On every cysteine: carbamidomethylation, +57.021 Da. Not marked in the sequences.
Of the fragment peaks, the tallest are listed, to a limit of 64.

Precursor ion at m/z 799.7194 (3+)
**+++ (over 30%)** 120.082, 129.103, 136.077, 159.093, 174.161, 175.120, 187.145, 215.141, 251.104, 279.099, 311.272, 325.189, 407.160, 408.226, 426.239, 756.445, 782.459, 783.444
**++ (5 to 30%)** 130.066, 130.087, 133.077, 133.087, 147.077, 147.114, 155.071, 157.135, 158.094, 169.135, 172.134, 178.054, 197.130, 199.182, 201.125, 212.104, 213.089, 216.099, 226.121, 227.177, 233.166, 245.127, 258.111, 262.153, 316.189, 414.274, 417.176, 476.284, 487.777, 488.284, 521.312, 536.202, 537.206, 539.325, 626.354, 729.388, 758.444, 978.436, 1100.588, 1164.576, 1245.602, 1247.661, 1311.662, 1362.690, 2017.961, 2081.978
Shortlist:
- TLTPDENSLDFSSCM[Oxidation]LRPGIK	90%
Mods: oxidation on M15
Formula: C101H165N27O36S2
Share of listed intensity explained: 25%
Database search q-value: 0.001
Protein: Synergin gamma (SYNRG, Q9UMZ2)
Order taken from the database: T1-L2, P4-D10, F11-R17, P18-I20
Fragment ions: 187.145 -> a2; 129.103 -> y1-H2O; 215.141 -> b2; 120.082 -> immonium F; 147.114 -> y1; 1362.690 -> y12-CH4SO; 197.130 -> b2-H2O; 130.087 -> y1-NH3; 1247.661 -> y11-CH4SO; 414.274 -> y4; 316.189 -> b3; 2081.978 -> y18; 1311.662 -> y11

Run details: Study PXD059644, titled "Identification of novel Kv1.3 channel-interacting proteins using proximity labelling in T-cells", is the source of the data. The sample comes from Homo sapiens. Sample details: strain: Jurkat clone E6-1; material: cells; medium: RPMI-1640 with 10% FBS. Proteins were digested with trypsin. The measurements were made on Q Exactive. The software merged each recognised isotope cluster into one peak at charge 1.